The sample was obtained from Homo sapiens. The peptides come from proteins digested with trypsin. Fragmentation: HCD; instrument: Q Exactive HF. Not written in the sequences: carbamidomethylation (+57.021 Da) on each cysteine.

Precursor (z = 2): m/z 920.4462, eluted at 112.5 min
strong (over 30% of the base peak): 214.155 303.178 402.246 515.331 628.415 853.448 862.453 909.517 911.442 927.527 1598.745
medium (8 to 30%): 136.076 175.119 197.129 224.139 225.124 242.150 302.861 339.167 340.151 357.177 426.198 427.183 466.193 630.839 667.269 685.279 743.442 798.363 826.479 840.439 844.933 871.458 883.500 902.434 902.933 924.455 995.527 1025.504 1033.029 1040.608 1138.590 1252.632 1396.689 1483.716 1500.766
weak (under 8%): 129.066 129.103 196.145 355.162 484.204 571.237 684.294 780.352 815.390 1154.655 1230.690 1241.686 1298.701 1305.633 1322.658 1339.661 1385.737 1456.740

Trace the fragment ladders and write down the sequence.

With m/z 920.4462 and charge 2+, the precursor has a neutral mass of 1838.878 Da.

From a start of water plus a proton (19.018), the y ions read from the C-terminal end:
y1 175.119: +156.101 = R
y2 303.178: +128.059 = Q
y3 402.246: +99.068 = V
y4 515.331: +113.085 = L/I
y5 628.415: +113.084 = L/I
y6 743.442: +115.027 = D
y7 924.455: +181.013 = T(+79.97)
y8 1025.504: +101.049 = T
y9 1138.590: +113.086 = L/I
y10 1252.632: +114.042 = N
y11 1339.661: +87.029 = S
y12 1396.689: +57.028 = G
y13 1483.716: +87.027 = S
y14 1598.745: +115.029 = D
From the last y ion to the intact peptide (MH+): 241.14 = a mass that would fit L/I + Q

b series, N-terminal end first, starting from the mass of a proton (1.007):
b2 242.150: +241.143 = a mass that would fit L/I + Q
b3 357.177: +115.027 = D
b(n) 815.390: +458.213 = an unread stretch

What the steps support is (241.143 Da)DSGSNLTT[Phospho]DLLVQR; they leave the rest open. L = Leu or Ile.

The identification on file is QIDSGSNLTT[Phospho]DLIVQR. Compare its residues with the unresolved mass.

241.143 Da is QI, whose residues add up to 241.143.
Peptide mass: 1838.878 Da (calculated).

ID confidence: confident
Explained peaks: y1 = 175.119, a2 = 214.155, b2-H2O = 224.139, b2-NH3 = 225.124, b2 = 242.150, y2 = 303.178, b3-H2O = 339.167, b3-NH3 = 340.151, b3 = 357.177, y3 = 402.246, b4-H2O = 426.198, b4-NH3 = 427.183, b5-NH3 = 484.204, y4 = 515.331, b6-NH3 = 571.237, y5 = 628.415, b7-H2O = 684.294, b7-NH3 = 685.279, y6 = 743.442, b8-NH3 = 798.363, b8 = 815.390, y7-H3PO4 = 826.479, parent-H3PO4^2 = 871.458, parent-H2O^2 = 911.442, y7 = 924.455, y8-H3PO4 = 927.527, y8 = 1025.504, y9-H3PO4 = 1040.608, y9 = 1138.590, y10-H3PO4 = 1154.655, y11-H3PO4 = 1241.686, y10 = 1252.632, y12-H3PO4 = 1298.701, y11 = 1339.661, y13-H3PO4 = 1385.737, y12 = 1396.689, y13 = 1483.716, y14-H3PO4 = 1500.766, y14 = 1598.745